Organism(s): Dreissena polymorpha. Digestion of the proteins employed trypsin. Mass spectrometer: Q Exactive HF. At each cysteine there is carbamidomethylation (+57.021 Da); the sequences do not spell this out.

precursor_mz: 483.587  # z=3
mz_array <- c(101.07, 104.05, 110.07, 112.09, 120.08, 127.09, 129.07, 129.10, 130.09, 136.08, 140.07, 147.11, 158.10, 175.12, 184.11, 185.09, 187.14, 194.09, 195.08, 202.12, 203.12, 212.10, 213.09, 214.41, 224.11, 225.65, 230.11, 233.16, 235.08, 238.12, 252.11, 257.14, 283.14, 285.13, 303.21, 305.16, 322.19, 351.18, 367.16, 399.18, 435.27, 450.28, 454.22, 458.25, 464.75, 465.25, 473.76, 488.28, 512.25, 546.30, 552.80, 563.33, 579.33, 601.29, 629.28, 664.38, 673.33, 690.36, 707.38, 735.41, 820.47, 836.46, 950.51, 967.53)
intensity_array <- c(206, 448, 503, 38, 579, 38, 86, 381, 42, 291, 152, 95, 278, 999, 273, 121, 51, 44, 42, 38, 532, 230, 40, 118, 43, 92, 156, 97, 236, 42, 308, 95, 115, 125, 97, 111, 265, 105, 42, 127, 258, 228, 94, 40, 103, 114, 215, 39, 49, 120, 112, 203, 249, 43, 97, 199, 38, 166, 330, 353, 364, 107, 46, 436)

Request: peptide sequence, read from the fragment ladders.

Precursor m/z 483.587 at 3+ works out to 1447.739 Da neutral mass.

y series | from C-terminus | start H2O + H+ (19.018):
y1 175.12: +156.10 = R
y2 303.21: +128.09 = K
y3 450.28: +147.07 = F
y4 579.33: +129.05 = E
y5 707.38: +128.05 = Q
y6 820.47: +113.09 = L/I
y7 967.53: +147.06 = F
What remains between the final y ion and the whole peptide (MH+)? 481.22 = an unresolved gap

These singly charged ions give only part of the sequence: [gap 481.22]FLQEFKR. Leu and Ile weigh the same, so both are written L.

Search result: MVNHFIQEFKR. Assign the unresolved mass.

Gap 481.22 -> MVNH (481.211)
Peptide mass: 1447.739 Da (calculated).

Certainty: high, 99%
Marked peaks:
m/z 175.12: y1
m/z 303.21: y2
m/z 450.28: y3
m/z 225.65: y3++
m/z 579.33: y4
m/z 707.38: y5
m/z 820.47: y6
m/z 967.53: y7
m/z 552.80: y8++
m/z 629.28: b5
m/z 690.36: y5-NH3
m/z 950.51: y7-NH3
m/z 203.12: a2
m/z 601.29: a5
m/z 224.11: NH-CO internal
m/z 252.11: NH internal
m/z 257.14: HF-CO internal
m/z 285.13: HF internal
m/z 351.18: VNH internal
m/z 399.18: NHF internal
m/z 101.07: immonium Q
m/z 104.05: immonium M
m/z 110.07: immonium H
m/z 112.09: immonium R-NH3
m/z 120.08: immonium F
Likely co-fragmented peptide: QTATQLFR [z=2] - b2 230.11, y2 322.19, y3 435.27, y4 563.33, y5 664.38, y6 735.41, y7 836.46